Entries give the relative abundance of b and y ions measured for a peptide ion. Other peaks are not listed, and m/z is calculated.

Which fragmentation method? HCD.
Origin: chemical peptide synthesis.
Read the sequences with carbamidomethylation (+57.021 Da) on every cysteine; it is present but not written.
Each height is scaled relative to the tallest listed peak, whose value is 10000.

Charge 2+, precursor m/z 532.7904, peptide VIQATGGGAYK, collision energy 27
852.421:10000 (y9),724.362:7402 (y8),213.160:4299 (b2),653.325:3899 (y7),552.278:2800 (y6),426.714:2600 (y9(2+)),341.218:2400 (b3),483.256:1400 (y10(2+)),
327.166:1100 (y7(2+)),412.255:700 (b4),495.256:700 (y5),310.176:500 (y2),965.505:500 (y10),147.113:400 (y1),438.235:300 (y4),513.303:200 (b5),
381.213:100 (y3)

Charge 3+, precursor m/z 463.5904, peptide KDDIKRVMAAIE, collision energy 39
148.060:10000 (y1),564.813:2600 (b10(2+)),529.295:2000 (b9(2+)),261.145:1000 (y2),359.156:900 (b3),493.776:900 (b8(2+)),244.129:700 (b2),515.807:600 (y9(2+)),
1128.619:600 (b10),428.256:300 (b7(2+)),1057.582:300 (b9),378.722:200 (b6(2+)),756.436:200 (b6),986.545:100 (b8)

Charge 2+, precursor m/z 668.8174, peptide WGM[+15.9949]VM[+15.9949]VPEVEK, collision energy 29
601.319:10000 (y5),147.113:5298 (y1),847.423:4600 (y7),391.143:3899 (b3),946.491:3601 (y8),700.388:3301 (y6),1150.548:2300 (y10),375.224:1899 (y3),
276.155:1600 (y2),736.316:1400 (b6),547.267:800 (y9(2+)),490.212:600 (b4),244.108:500 (b2),962.411:400 (b8),1093.527:400 (y9),473.749:300 (y8(2+))

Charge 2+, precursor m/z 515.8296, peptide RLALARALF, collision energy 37
341.230:10000 (b3),761.467:8398 (y7),874.551:7598 (y8),166.086:4900 (y1),454.314:3899 (b4),525.351:3601 (b5),690.430:3101 (y6),376.748:2400 (b7(2+)),
433.290:2300 (b8(2+)),279.170:2000 (y2),577.346:1500 (y5),270.192:500 (b2),506.309:300 (y4),263.179:200 (b5(2+))

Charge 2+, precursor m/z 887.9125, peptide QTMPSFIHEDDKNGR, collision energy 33
707.839:10000 (y12(2+)),970.434:9067 (y8),1414.671:7734 (y12),474.278:4934 (y4),589.305:3333 (y5),230.114:3201 (b2),833.375:3201 (y7),773.359:3066 (y13(2+)),
1083.518:2800 (y9),704.332:2400 (y6),485.720:2267 (y8(2+)),1317.618:1600 (y11),1230.586:1200 (y10),615.797:1067 (y10(2+)),659.313:933 (y11(2+)),346.183:800 (y3),
361.154:800 (b3),1545.711:800 (y13),175.119:667 (y1),232.140:667 (y2),542.263:667 (y9(2+)),823.883:667 (y14(2+)),1301.547:267 (b11),692.307:133 (b6)

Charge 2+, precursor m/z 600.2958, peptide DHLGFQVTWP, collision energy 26
116.071:10000 (y1),898.442:6699 (b8),302.150:3301 (y2),797.394:3201 (b7),1084.521:3000 (b9),698.326:2000 (b6),449.725:1600 (b8(2+)),253.093:900 (b2),
366.177:900 (b3),399.201:800 (b7(2+)),570.267:800 (b5),349.666:700 (b6(2+)),423.199:500 (b4),542.764:200 (b9(2+))

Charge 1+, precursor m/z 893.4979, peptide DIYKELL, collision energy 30
649.319:10000 (b5),229.118:4399 (b2),762.403:4399 (b6),502.324:3601 (y4),392.182:2800 (b3),665.387:1600 (y5),520.277:1400 (b4),132.102:300 (y1),
245.186:200 (y2),374.229:200 (y3),778.471:200 (y6)

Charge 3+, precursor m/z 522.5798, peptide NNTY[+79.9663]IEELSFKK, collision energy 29
509.308:10000 (y4),669.323:7402 (y10(2+)),622.392:4500 (y5),880.477:3799 (y7),618.799:3601 (y9(2+)),751.435:3601 (y6),497.284:3401 (y8(2+)),147.113:2600 (y1),
993.562:2200 (y8),726.345:2100 (y11(2+)),311.700:2000 (y5(2+)),573.170:1801 (b4),229.093:1700 (b2),422.276:1700 (y3),275.208:1400 (y2),440.742:1300 (y7(2+)),
686.255:1200 (b5),255.158:900 (y4(2+)),376.221:900 (y6(2+)),1236.591:800 (y9),815.297:700 (b6),944.340:400 (b7)

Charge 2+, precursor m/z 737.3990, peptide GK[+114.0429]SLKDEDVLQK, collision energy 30
1199.627:10000 (b10),1086.543:9600 (b9),1174.631:7700 (y10),987.474:7202 (b8),275.171:6602 (y2),487.324:5498 (y4),388.255:4700 (y3),147.113:4600 (y1),
974.515:4600 (y8),846.420:4299 (y7),708.888:3999 (y11(2+)),543.775:3799 (b9(2+)),300.167:3601 (b2),600.317:2800 (b10(2+)),387.199:2300 (b3),500.283:2200 (b4),
743.405:2200 (b6),1327.685:2100 (b11),731.393:2000 (y6),587.819:1899 (y10(2+)),494.241:1801 (b8(2+)),664.346:1801 (b11(2+)),872.447:1500 (b7),602.351:1300 (y5),
628.378:900 (b5)

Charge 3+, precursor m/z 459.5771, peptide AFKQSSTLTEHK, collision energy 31
514.262:10000 (y4),284.172:4700 (y2),627.346:4700 (y5),579.809:3601 (y10(2+)),207.111:2800 (y3(2+)),147.113:2600 (y1),728.394:2500 (y6),413.214:1801 (y3),
562.298:1600 (b5),902.458:1400 (y8),219.113:1200 (b2),653.344:1100 (y11(2+)),750.378:1100 (b7),314.177:1000 (y5(2+)),257.635:900 (y4(2+)),815.426:900 (y7),
1030.516:900 (y9),475.266:800 (b4),649.330:700 (b6),364.701:300 (y6(2+)),515.762:300 (y9(2+)),615.809:300 (b11(2+)),281.653:200 (b5(2+)),347.208:200 (b3)